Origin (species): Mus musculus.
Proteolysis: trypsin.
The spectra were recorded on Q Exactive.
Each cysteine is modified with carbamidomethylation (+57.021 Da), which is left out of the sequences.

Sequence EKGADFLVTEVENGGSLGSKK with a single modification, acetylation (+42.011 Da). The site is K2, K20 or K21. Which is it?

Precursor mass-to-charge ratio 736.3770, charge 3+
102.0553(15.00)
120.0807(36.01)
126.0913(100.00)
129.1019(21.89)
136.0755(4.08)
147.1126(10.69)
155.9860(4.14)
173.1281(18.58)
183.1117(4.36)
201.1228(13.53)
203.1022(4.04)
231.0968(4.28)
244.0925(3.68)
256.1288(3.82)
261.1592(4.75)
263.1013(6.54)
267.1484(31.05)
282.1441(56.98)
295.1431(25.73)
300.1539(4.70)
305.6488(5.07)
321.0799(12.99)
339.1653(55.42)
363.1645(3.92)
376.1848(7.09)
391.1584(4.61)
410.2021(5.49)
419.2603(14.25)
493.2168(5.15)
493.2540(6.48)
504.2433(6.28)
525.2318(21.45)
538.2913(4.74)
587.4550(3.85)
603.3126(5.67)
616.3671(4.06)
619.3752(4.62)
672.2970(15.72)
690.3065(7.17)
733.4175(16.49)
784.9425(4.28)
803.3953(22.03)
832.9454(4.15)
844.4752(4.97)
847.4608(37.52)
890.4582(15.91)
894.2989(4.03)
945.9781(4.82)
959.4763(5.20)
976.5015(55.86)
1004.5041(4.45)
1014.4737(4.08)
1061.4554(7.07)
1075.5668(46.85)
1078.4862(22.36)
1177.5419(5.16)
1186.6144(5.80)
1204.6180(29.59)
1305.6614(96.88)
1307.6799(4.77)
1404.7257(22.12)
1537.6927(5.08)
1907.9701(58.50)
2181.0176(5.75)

Evidence: y10 at 976.5015, y13 at 1305.6614 and y19 at 1907.9701. Fits K2. Does not fit K20. For y10 at 976.5015, y13 at 1305.6614 and y19 at 1907.9701, K2 gives a match and placement on K21 gives none. It sits on K2: EK[+42.0106]GADFLVTEVENGGSLGSKK.

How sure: very high, 98%
Assignments: [(102.0553, "a1"), (120.0807, "imm(F)"), (126.0913, "imm(K(ac)-NH3)"), (129.1019, "y1-H2O"), (147.1126, "y1"), (173.1281, "int VT-CO"), (183.1117, "int VT-H2O"), (201.1228, "int VT"), (203.1022, "int TE-CO"), (231.0968, "int TE"), (244.0925, "int EN"), (261.1592, "int FL"), (263.1013, "int DF"), (282.1441, "b2-H2O"), (300.1539, "b2"), (339.1653, "b3-H2O"), (376.1848, "int DFL"), (391.1584, "int GADF"), (410.2021, "b4-H2O"), (419.2603, "y4"), (493.2540, "b9-H2O^2"), (525.2318, "b5-H2O"), (538.2913, "y11^2"), (619.3752, "y6"), (672.2970, "b6-H2O"), (690.3065, "b6"), (733.4175, "y8"), (803.3953, "b7"), (832.9454, "y16^2"), (847.4608, "y9"), (890.4582, "y17^2"), (945.9781, "y19-NH3^2"), (959.4763, "y10-NH3"), (976.5015, "y10"), (1075.5668, "y11"), (1186.6144, "y12-H2O"), (1204.6180, "y12"), (1305.6614, "y13"), (1404.7257, "y14"), (1907.9701, "y19")]